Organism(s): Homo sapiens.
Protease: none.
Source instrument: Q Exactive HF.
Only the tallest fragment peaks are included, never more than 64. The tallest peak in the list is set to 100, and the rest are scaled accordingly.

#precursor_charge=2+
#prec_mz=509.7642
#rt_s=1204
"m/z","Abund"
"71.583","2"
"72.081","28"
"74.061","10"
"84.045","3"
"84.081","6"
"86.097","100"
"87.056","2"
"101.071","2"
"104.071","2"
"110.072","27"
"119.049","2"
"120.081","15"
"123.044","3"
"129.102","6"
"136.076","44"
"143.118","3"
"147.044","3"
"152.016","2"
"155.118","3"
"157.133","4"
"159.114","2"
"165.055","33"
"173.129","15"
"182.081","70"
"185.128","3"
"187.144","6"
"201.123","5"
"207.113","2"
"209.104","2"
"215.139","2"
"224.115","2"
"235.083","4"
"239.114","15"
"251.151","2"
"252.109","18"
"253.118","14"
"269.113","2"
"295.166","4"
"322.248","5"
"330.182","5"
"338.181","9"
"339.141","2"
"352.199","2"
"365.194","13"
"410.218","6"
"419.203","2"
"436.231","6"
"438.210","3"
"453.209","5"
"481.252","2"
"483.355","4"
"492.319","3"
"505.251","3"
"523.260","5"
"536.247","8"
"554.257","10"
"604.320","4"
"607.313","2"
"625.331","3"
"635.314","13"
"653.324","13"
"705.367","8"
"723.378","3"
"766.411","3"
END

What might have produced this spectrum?
THVDTVLAY
Probability: 0.99

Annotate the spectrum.
72.081 (immonium V); 74.061 (a1); 86.097 (immonium L/I); 110.072 (immonium H); 136.076 (immonium Y); 157.133 (internal LA-CO); 173.129 (internal TV-CO); 182.081 (y1); 185.128 (internal LA); 201.123 (internal TV); 239.114 (b2); 253.118 (y2); 338.181 (b3); 410.218 (b8-H2O^2); 453.209 (b4); 536.247 (b5-H2O); 554.257 (b5); 625.331 (a6); 635.314 (b6-H2O); 653.324 (b6); 766.411 (b7)

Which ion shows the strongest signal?
m/z 86.097 is immonium L/I: the immonium ion of leucine or isoleucine.

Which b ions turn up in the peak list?
b2, b3, b4, b5, b6 and b7.

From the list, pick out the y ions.
y1 and y2.

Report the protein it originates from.
Intraflagellar transport protein 80 homolog (IFT80, Q9P2H3), residues 710 to 718.